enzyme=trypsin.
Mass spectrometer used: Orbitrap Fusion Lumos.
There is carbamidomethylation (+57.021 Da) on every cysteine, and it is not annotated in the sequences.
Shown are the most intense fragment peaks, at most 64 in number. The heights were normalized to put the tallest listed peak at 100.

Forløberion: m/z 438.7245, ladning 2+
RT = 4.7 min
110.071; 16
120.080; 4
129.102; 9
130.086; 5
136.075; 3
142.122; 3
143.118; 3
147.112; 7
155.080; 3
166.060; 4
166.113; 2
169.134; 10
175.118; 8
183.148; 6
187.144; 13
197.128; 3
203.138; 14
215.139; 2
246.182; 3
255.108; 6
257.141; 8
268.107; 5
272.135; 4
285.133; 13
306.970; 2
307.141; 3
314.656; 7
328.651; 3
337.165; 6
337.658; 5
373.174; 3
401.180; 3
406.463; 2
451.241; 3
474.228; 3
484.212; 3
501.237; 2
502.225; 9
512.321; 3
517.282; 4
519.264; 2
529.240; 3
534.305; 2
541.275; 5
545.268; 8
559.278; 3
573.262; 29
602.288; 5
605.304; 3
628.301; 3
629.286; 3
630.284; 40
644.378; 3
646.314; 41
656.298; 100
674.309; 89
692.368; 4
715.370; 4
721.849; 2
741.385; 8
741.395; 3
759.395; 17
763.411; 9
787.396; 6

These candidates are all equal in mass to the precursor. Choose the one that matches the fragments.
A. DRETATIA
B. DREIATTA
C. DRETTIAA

Final answer: A, DRETATIA.

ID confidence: 99%
Peak assignments:
- 187.144: internal-TI-CO
- 197.128: internal-TI-H2O
- 203.138: y2
- 215.139: internal-TI
- 255.108: b2-NH3
- 272.135: b2
- 328.651: b6-H2O²⁺
- 337.658: b6²⁺
- 401.180: b3
- 474.228: a4
- 484.212: b4-H2O
- 502.225: b4
- 545.268: a5
- 573.262: b5
- 646.314: a6
- 656.298: b6-H2O
- 674.309: b6
- 759.395: a7
- 787.396: b7